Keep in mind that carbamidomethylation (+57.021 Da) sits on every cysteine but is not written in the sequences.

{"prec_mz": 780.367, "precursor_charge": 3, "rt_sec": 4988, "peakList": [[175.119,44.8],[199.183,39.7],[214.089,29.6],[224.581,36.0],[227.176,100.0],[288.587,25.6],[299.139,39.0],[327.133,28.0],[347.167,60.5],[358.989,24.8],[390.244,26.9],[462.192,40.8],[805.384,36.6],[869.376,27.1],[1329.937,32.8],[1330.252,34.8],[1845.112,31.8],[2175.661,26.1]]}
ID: LIYYWVDPDTGFFM[+15.9949]LDGDR
Confidence: very likely
Other candidates: none in contention
Modifications: oxidation on M14
Molecular formula: C110H151N23O32S
Monoisotopic mass: 2338.0616 Da
Cleavages seen: 6 of 18
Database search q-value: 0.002
Precursor neutral mass: 2338.079 Da
Peak annotations: {"y1": 175.119, "a2": 199.183, "b2": 227.176, "int. YY-CO": 299.139, "int. YY": 327.133, "y3": 347.167, "b3": 390.244, "y4": 462.192, "y7-CH4SO": 805.384, "y7": 869.376}

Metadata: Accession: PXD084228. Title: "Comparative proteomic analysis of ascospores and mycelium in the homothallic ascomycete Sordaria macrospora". Sample: Sordaria macrospora. The study compares the proteomes of wild-type Sordaria macrospora sexual spores (ascospores) and vegetative mycelium to understand spore stress resistance. Three biological replicates per stage were analysed by label-free quantitative LC-MS after gel fractionation of each sample. Recorded for this sample: genotype: wild type; medium: SWG medium. The digestion used trypsin. Instrument and fragmentation method: Q Exactive HF, HCD.